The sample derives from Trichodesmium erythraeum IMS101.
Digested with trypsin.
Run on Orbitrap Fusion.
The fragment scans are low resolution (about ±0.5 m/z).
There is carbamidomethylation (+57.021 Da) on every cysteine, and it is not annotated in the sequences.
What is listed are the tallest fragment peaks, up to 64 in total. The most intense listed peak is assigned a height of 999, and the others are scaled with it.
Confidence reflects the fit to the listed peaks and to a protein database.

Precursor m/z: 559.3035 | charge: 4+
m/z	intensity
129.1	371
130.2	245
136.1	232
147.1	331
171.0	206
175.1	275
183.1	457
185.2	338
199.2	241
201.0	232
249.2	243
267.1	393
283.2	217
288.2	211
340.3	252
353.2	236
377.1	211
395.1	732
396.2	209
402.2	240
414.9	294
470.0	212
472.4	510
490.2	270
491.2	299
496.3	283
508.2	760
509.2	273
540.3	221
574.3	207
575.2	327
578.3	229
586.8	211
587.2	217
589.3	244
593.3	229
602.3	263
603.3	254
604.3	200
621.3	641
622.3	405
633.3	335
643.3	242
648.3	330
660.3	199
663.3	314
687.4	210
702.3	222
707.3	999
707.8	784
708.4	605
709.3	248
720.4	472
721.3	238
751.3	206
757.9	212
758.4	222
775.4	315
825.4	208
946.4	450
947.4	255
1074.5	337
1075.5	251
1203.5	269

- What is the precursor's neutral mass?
  Multiplying (m/z − 1.00728) by 4 gives a neutral mass of 2233.185 Da.

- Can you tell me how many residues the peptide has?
  A total of 19 residues.

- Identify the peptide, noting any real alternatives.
  EHQLLVTPLEKDEIEEAIK [near certain]

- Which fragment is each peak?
  y1-H2O	129.1
y1	147.1
b2-H2O	249.2
b2	267.1
b3-H2O	377.1
b3	395.1
b3 isotope	396.2
y10+++ or b7-H2O++	402.2
b4-H2O	490.2
b4-NH3	491.2
b4	508.2
b4 isotope	509.2
y5	589.3
a5 or y10-H2O++	593.3
y10++	602.3
b5	621.3
y12++	707.3
b6	720.4
b6 isotope	721.3
y13++ or b13-H2O++	757.9
y8	946.4
y8 isotope	947.4
y9	1074.5
y9 isotope	1075.5
y10	1203.5

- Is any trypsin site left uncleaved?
  1 in total, after K11.

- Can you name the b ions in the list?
  b2, b3, b4, b5 and b6.